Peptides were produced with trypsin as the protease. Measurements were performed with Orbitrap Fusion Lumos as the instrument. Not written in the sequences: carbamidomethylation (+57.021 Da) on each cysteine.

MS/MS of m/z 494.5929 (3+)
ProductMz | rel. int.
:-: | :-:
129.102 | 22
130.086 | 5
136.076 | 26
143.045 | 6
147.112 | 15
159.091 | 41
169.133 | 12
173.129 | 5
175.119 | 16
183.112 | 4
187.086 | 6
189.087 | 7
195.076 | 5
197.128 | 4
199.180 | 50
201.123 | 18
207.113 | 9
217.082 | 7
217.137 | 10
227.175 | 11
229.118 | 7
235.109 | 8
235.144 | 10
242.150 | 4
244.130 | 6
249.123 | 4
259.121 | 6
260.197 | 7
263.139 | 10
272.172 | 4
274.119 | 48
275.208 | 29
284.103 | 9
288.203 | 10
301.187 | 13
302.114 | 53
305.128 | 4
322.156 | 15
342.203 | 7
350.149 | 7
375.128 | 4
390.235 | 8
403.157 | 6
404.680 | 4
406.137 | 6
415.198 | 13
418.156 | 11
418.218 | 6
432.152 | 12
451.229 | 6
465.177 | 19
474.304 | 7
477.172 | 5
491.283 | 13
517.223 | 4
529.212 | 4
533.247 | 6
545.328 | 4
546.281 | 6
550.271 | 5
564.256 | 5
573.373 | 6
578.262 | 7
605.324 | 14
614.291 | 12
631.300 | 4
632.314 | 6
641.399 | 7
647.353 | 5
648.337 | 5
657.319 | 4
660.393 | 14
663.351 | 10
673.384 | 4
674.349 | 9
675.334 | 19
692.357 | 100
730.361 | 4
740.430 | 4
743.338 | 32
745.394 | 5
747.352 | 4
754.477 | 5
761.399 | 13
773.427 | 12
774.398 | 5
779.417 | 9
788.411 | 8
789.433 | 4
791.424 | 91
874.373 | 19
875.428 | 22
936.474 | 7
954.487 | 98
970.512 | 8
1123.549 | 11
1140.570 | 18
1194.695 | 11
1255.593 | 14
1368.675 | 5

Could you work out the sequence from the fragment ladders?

The precursor ion at m/z 494.5929 carries charge 3+, so its neutral mass is 1480.757 Da.

Take water plus a proton (19.018) as the start and read the y series from the C-terminus:
y1 147.112: +128.094 = K
y2 275.208: +128.096 = K
y3 390.235: +115.027 = D
y4 491.283: +101.048 = T
y5 605.324: +114.041 = N
y6 692.357: +87.033 = S
y7 791.424: +99.067 = V
y8 954.487: +163.063 = Y
y9 1140.570: +186.083 = W
y10 1255.593: +115.023 = D
y11 1368.675: +113.082 = L/I
Remaining mass between the last y ion and MH+: 113.09 = L/I

The b ladder begins at 1.007 (a proton) and is read from the N-terminus:
b2 227.175: +226.168 = a gap consistent with L/I + L/I
b3 342.203: +115.028 = D

Spectrum assigned to ILDWYVSNTDKK (calc. 1480.756 Da). The masses do not tell L from I, so that choice is not read from the ladders.

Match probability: 99%
Fragment annotation: 129.102 [y1-H2O], 130.086 [y1-NH3], 136.076 [Y immonium], 147.112 [y1], 159.091 [W immonium], 189.087 [internal-TD-CO], 199.180 [a2], 201.123 [internal-LD-CO], 217.082 [internal-TD], 227.175 [b2], 229.118 [internal-LD], 235.144 [internal-YV-CO], 244.130 [internal-DK], 263.139 [internal-YV], 274.119 [internal-DW-CO], 275.208 [y2], 302.114 [internal-DW], 322.156 [internal-WY-CO], 342.203 [b3], 350.149 [internal-WY], 390.235 [y3], 415.198 [internal-LDW], 418.156 [internal-SNTD], 465.177 [internal-DWY], 491.283 [y4], 578.262 [internal-LDWY], 605.324 [y5], 674.349 [y6-H2O], 675.334 [y6-NH3], 692.357 [y6], 774.398 [y7-NH3], 791.424 [y7], 936.474 [y8-H2O], 954.487 [y8], 1123.549 [y9-NH3], 1140.570 [y9], 1255.593 [y10], 1368.675 [y11]